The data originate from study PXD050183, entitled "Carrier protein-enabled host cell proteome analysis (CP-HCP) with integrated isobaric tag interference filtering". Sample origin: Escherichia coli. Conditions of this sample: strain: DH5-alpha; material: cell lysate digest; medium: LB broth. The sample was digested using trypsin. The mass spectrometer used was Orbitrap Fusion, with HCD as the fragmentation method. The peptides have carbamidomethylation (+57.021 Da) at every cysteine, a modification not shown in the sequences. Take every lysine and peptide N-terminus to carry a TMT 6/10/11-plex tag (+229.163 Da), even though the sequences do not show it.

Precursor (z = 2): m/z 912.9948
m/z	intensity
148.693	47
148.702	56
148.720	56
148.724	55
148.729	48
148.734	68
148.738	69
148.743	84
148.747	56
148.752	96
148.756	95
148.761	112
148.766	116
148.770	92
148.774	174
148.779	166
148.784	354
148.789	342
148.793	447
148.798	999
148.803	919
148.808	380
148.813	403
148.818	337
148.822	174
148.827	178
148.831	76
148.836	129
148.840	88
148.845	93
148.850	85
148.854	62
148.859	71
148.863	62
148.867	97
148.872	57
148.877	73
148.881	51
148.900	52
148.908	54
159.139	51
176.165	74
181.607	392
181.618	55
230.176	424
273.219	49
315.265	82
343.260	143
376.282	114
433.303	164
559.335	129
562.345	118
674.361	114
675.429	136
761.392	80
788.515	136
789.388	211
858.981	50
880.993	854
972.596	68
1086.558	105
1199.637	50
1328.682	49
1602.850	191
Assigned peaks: y1 at 376.28 | y2 at 433.30 | y3 at 562.35 | y4 at 675.43 | y5 at 788.52 | b1 at 343.26 | b3 at 559.34 | b4 at 674.36 | b5 at 789.39 | y7-CH4SO at 972.60 | b8-CH4SO at 1086.56 | b10-CH4SO at 1328.68 | a1 at 315.27 | a5 at 761.39 | parent-CH4SO^2 at 880.99
ID: LTDDDM(+15.99)TIIEGK (very likely)
Backbone bonds with an ion: 9 of 11 | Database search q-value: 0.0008 | Source protein: UPF0337 protein YjbJ (yjbJ, P68207) | Position in protein: 24-35 | Organism: Escherichia coli | Observed mass: 1823.975 Da | Residues the ladder does not order: T2-D3, M6-T7